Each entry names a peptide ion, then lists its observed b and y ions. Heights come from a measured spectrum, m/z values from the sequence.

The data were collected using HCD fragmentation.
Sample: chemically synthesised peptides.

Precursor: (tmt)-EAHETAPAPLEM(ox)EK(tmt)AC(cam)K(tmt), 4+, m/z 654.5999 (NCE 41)
{284.158, 1000} b3++
{348.679, 773} b4++
{359.213, 240} b1
{376.276, 213} y1
{399.203, 653} b5++
{430.250, 800} b2
{434.722, 373} b6++
{482.804, 200} y4++
{483.248, 93} b7++
{518.767, 67} b8++
{527.291, 160} y9+++
{536.306, 173} y2
{547.326, 200} y5++
{567.309, 680} b3
{607.344, 227} y3
{620.843, 93} y6++
{685.365, 227} y7++
{696.351, 347} b4
{741.907, 107} y8++
{790.433, 293} y9++
{797.399, 240} b5
{825.952, 120} y10++
{868.436, 200} b6
{874.478, 93} y11++

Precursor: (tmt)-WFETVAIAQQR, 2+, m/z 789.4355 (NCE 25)
{175.119, 380} y1
{303.178, 80} y2
{416.250, 1000} b1
{431.236, 100} y3
{502.273, 310} y4
{563.318, 310} b2
{615.357, 130} y5
{686.394, 350} y6
{692.361, 490} b3
{785.463, 150} y7
{793.408, 150} b4
{886.510, 360} y8
{892.477, 240} b5
{963.514, 220} b6
{1015.553, 190} y9
{1076.598, 280} b7
{1147.635, 110} b8
{1162.621, 340} y10
{1275.693, 60} b9
{1403.752, 40} b10

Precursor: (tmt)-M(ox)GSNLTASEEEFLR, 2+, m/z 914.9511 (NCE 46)
{175.119, 1000} y1
{288.203, 150} y2
{435.271, 290} y3
{455.219, 50} y7++
{521.259, 30} b3
{564.314, 240} y4
{635.302, 110} b4
{693.357, 160} y5
{748.386, 40} b5
{822.399, 80} y6
{909.431, 40} y7
{980.468, 140} y8
{1081.516, 50} y9
{1136.546, 30} b9
{1194.600, 20} y10
{1308.643, 50} y11
{1452.697, 40} y13

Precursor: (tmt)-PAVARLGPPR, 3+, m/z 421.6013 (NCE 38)
{175.119, 320} y1
{185.116, 50} y3++
{213.627, 20} y4++
{272.172, 80} y2
{327.223, 10} b1
{348.219, 20} y6++
{362.737, 290} b5++
{369.224, 190} y3
{383.738, 20} y7++
{398.260, 490} b2
{419.279, 30} b6++
{426.246, 540} y4
{433.272, 40} y8++
{447.790, 1000} b7++
{468.791, 90} y9++
{496.316, 130} b8++
{497.328, 430} b3
{539.330, 380} y5
{568.366, 150} b4
{936.574, 20} y9

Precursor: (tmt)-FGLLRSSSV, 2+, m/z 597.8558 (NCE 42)
{118.086, 100} y1
{205.118, 320} y2
{292.150, 20} y3
{377.239, 220} b1
{379.182, 10} y4
{408.768, 230} b5++
{434.260, 340} b2
{452.284, 50} b6++
{495.800, 60} b7++
{535.283, 70} y5
{539.316, 160} b8++
{547.344, 1000} b3
{648.367, 50} y6
{660.428, 360} b4
{761.452, 30} y7
{818.473, 180} y8

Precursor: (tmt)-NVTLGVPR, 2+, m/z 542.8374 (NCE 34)
{175.119, 710} y1
{272.172, 790} y2
{344.213, 816} b1
{371.240, 79} y3
{428.262, 237} y4
{443.282, 474} b2
{541.346, 184} y5
{544.329, 421} b3
{642.393, 368} y6
{657.413, 211} b4
{714.435, 1000} b5
{741.462, 237} y7
{813.503, 869} b6
{910.556, 53} b7

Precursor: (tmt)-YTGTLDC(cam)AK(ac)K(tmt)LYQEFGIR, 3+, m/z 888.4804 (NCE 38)
{175.119, 770} y1
{288.203, 70} y2
{345.224, 210} y3
{393.234, 650} b1
{492.293, 670} y4
{494.281, 300} b2
{551.303, 150} b3
{621.336, 160} y5
{652.350, 330} b4
{691.903, 180} y9++
{749.394, 240} y6
{765.434, 190} b5
{776.956, 150} y10++
{812.475, 90} y11++
{819.950, 550} b10++
{876.492, 340} b11++
{880.461, 830} b6
{892.490, 1000} y12++
{912.457, 350} y7
{950.003, 100} y13++
{958.024, 170} b12++
{1006.545, 90} y14++
{1022.053, 140} b13++
{1025.542, 380} y8
{1040.492, 90} b7
{1057.069, 60} y15++
{1085.580, 160} y16++
{1086.574, 290} b14++
{1111.529, 110} b8
{1136.104, 230} y17++
{1160.108, 70} b15++
{1188.619, 70} b16++
{1245.161, 140} b17++
{1281.635, 80} b9
{1382.799, 130} y9
{1552.905, 60} y10

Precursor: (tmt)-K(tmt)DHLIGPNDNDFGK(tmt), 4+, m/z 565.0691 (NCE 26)
{290.686, 110} y3++
{351.731, 50} b2++
{374.906, 20} b6+++
{376.276, 140} y1
{420.261, 60} b3++
{433.297, 1000} y2
{445.271, 60} b8+++
{476.803, 150} b4++
{483.614, 170} b9+++
{521.628, 110} b10+++
{533.345, 420} b5++
{559.970, 620} b11+++
{561.855, 210} b6++
{580.366, 330} y3
{608.993, 20} b12+++
{667.403, 110} b8++
{695.393, 120} y4
{702.455, 20} b2
{724.917, 150} b9++
{781.938, 80} b10++
{809.435, 20} y5
{839.452, 480} b11++
{1065.682, 10} b5

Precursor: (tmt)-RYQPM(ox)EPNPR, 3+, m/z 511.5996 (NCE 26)
{175.119, 100} y1
{193.639, 30} b1++
{242.137, 70} y4++
{272.172, 180} y2
{275.171, 40} b2++
{339.200, 190} b3++
{386.215, 30} y3
{386.271, 20} b1
{387.727, 40} b4++
{428.703, 230} y7++
{461.244, 50} b5++
{483.267, 1000} y4
{525.766, 630} b6++
{549.335, 80} b2
{574.292, 30} b7++
{612.310, 160} y5
{631.313, 570} b8++
{677.393, 50} b3
{679.840, 80} b9++
{759.345, 30} y6
{856.398, 90} y7

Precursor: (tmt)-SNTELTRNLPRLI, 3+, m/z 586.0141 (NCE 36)
{132.102, 174} y1
{245.186, 174} y2
{317.202, 87} b1
{401.287, 43} y3
{431.245, 130} b2
{491.811, 217} y8++
{498.340, 609} y4
{516.288, 261} b7++
{532.293, 435} b3
{573.309, 478} b8++
{611.424, 217} y5
{629.851, 652} b9++
{661.335, 1000} b4
{678.378, 87} b10++
{720.420, 87} y12++
{725.467, 348} y6
{774.419, 217} b5
{875.467, 87} b6